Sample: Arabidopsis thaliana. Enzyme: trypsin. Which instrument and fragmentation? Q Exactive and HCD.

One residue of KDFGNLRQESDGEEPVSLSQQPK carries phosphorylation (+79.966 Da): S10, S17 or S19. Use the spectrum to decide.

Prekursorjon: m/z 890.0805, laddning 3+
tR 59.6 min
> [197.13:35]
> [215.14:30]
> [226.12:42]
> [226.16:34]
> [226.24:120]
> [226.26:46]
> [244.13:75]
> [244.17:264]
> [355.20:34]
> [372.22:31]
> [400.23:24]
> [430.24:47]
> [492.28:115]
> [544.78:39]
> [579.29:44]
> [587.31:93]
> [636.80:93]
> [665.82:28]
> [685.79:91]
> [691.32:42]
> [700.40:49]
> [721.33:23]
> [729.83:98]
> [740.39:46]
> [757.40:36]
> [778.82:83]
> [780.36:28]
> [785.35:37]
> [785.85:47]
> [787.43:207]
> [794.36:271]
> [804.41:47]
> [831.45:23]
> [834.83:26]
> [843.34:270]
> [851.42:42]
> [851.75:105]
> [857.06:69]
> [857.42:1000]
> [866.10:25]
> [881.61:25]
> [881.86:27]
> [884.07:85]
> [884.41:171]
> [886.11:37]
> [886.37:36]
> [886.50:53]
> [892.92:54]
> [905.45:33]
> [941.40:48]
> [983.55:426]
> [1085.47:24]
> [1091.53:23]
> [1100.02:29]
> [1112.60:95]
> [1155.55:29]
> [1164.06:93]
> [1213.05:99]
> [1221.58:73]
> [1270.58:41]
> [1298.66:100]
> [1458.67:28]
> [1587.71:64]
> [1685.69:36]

S10 bears the modification, and the peptide is KDFGNLRQES[+79.9663]DGEEPVSLSQQPK. The site that agrees with y7 at 787.43, b14++ at 843.34 and y9 at 983.55 is S10 and not S17. The site that agrees with y7 at 787.43, b14++ at 843.34 and y9 at 983.55 is S10 and not S19.

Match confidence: high, 99%
Fragment assignments:
244.17 y2
372.22 y3
587.31 y5
700.40 y6
787.43 y7
886.50 y8
983.55 y9
492.28 y9++
1112.60 y10
1298.66 y12
244.13 b2
831.45 b7
544.78 b9++
685.79 b11++
778.82 b13++
1685.69 b14
843.34 b14++
941.40 b16++
226.16 y2-H2O
355.20 y3-NH3
1221.58 y22-H3PO4++
226.12 b2-H2O
579.29 b10-H3PO4++
636.80 b11-H3PO4++
1458.67 b13-H3PO4
729.83 b13-H3PO4++
1587.71 b14-H3PO4
794.36 b14-H3PO4++
834.83 b14-NH3++
1100.02 b20-H3PO4++
857.42 p-H3PO4+++
884.07 p-H2O+++
884.41 p-NH3+++
197.13 int. PV